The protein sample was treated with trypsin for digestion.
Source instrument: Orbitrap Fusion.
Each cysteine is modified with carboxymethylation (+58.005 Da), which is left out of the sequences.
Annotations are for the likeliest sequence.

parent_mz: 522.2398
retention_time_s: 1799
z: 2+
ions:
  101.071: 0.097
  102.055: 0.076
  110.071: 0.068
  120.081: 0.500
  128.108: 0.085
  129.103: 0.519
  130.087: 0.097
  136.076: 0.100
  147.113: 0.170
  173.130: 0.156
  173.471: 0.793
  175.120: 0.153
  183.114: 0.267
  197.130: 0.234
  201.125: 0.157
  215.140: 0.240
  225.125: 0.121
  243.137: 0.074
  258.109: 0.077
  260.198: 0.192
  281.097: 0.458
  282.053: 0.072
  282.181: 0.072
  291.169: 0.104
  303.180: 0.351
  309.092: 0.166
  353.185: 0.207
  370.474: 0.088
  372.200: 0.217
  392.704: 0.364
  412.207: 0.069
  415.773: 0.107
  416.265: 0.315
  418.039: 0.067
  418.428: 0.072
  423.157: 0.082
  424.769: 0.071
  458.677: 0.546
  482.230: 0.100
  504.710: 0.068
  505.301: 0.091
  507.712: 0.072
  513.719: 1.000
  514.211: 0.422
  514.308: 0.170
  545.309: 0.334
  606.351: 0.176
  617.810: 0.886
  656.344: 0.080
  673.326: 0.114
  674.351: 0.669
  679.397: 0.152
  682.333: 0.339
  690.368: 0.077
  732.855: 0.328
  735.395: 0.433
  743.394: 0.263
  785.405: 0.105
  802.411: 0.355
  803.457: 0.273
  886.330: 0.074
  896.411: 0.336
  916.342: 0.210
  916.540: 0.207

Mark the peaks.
{"y1": 147.113, "y3": 291.169, "y5": 505.301, "y6": 606.351, "y7": 735.395, "y8": 896.411, "b2": 309.092, "y1-H2O": 129.103, "y1-NH3": 130.087, "a2": 281.097, "imm(E)": 102.055, "imm(F)": 120.081}

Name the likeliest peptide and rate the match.
1) FCETTIGSK, probability 0.99

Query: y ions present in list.
y1, y3, y5, y6, y7 and y8.

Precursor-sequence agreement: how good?
Theoretical m/z 522.2393; mass error +0.9 ppm.

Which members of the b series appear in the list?
b2.

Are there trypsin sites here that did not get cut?
Missed cleavages: none.